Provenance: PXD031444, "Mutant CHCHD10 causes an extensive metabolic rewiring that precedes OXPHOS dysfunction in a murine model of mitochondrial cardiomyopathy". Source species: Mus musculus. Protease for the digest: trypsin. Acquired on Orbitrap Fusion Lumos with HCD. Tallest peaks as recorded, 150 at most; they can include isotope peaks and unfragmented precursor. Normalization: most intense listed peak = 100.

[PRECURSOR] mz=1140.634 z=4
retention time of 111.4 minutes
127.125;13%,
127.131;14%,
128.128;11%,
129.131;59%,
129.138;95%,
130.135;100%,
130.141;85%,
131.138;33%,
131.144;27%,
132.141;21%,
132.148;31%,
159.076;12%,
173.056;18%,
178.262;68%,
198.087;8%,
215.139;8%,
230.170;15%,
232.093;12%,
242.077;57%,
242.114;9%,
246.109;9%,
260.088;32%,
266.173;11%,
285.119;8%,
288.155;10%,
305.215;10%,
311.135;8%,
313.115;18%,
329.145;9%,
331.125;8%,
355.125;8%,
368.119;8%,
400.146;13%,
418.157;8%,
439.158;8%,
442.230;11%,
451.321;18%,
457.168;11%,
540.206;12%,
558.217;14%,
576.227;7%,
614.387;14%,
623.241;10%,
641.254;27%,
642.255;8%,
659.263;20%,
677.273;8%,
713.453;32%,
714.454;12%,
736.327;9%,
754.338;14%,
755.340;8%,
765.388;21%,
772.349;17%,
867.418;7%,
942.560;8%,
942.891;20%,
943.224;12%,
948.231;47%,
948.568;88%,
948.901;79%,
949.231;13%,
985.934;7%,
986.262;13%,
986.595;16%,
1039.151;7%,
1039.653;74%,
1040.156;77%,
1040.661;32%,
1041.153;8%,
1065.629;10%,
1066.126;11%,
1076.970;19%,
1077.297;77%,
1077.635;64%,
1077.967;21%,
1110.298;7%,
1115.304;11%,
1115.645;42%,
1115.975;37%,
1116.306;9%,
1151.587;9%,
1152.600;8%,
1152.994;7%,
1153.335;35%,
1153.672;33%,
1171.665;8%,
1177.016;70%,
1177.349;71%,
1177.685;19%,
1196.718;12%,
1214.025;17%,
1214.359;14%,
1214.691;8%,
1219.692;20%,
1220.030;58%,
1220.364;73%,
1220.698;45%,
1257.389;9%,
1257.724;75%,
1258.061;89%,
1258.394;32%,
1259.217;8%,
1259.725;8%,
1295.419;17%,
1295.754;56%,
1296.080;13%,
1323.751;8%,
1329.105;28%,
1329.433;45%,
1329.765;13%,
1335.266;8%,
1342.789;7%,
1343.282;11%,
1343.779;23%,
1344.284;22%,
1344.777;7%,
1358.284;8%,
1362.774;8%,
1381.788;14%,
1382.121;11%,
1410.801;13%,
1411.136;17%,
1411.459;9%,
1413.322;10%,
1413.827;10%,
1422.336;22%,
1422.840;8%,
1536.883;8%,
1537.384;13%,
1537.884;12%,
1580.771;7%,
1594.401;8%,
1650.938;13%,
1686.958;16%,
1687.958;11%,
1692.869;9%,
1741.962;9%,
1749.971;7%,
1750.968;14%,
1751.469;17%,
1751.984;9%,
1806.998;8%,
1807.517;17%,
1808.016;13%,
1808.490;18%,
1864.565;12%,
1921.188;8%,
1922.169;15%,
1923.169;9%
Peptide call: DGSASGTTLLEALDC(+57.02)ILPPTRPTDK(+304.21)PLRLPLQDVYK(+304.21)
Confidence in the match: fairly high
PTMs: carbamidomethylation on C15, a TMTpro tag on K25 and a TMTpro tag on K36; Chemical formula: C190[13C]14H338N48[15N]4O62S; From protein: Elongation factor 1-alpha 1 (Eef1a1, P10126); Species: Mus musculus; Residues the ladder does not order: D1-G2, G6-T7, E11-A12, C15-I16, P18-D24, K25-D33
What each peak is:
- reporter, 127.125
- reporter, 127.131
- reporter, 128.128
- reporter, 129.131
- reporter, 129.138
- reporter, 130.135
- reporter, 130.141
- reporter, 131.138
- reporter, 131.144
- reporter, 132.141
- reporter, 132.148
- b2, 173.056
- a3, 232.093
- b3-H2O, 242.077
- SAS internal, 246.109
- b3, 260.088
- tag ion, 305.215
- b4-H2O, 313.115
- b4, 331.125
- b5-H2O, 400.146
- b5, 418.157
- y1, 451.321
- b6-H2O, 457.168
- b7-H2O, 558.217
- b7, 576.227
- y2, 614.387
- b8-H2O, 659.263
- b8, 677.273
- y3, 713.453
- y3 isotope, 714.454
- b9-H2O, 772.349
- y19(3+), 948.231
- y19(3+) isotope, 948.568
- y19(3+) 2nd isotope, 948.901
- y19(3+) 3rd isotope, 949.231
- y20(3+), 985.934
- y20(3+) isotope, 986.262
- y20(3+) 2nd isotope, 986.595
- y12(2+), 1039.653
- y12(2+) isotope, 1040.156
- y12(2+) 2nd isotope, 1040.661
- y22(3+), 1076.970
- y23(3+), 1115.304
- y23(3+) isotope, 1115.645
- y23(3+) 2nd isotope, 1115.975
- y23(3+) 3rd isotope, 1116.306
- y24(3+), 1152.994
- y26(3+), 1219.692
- y26(3+) isotope, 1220.030
- y26(3+) 2nd isotope, 1220.364
- y26(3+) 3rd isotope, 1220.698
- y27(3+), 1257.389
- y19-NH3(2+), 1413.322
- y19-NH3(2+) isotope, 1413.827